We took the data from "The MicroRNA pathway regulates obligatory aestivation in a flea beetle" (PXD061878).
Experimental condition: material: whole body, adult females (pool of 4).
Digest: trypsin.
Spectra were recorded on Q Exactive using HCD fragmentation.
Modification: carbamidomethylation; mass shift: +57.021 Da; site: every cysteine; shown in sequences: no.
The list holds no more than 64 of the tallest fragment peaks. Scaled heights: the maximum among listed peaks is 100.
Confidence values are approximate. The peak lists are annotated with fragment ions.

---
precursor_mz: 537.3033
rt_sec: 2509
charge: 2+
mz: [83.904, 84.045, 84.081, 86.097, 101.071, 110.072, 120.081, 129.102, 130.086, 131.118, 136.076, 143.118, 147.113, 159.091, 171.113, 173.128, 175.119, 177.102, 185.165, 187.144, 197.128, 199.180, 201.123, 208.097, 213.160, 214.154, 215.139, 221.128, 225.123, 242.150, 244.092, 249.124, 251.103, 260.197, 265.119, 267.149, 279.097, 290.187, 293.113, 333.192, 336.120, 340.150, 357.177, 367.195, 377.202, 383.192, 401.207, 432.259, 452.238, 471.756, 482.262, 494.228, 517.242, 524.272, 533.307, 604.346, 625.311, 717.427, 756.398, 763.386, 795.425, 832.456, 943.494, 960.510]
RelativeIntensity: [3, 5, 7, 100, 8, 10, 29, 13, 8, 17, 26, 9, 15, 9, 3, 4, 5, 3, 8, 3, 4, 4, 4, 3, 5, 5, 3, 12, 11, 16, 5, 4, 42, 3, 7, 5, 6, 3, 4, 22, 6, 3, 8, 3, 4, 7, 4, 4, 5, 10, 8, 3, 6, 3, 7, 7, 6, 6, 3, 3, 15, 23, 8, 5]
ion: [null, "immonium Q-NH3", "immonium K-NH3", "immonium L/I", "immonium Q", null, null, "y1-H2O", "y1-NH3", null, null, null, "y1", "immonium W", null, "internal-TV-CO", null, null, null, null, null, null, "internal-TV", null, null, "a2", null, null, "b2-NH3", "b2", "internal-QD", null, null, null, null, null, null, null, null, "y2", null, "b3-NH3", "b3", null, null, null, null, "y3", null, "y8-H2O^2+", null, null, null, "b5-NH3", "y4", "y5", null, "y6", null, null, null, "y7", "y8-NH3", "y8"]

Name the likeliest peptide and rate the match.
IQDLATVWK (confidence 0.99)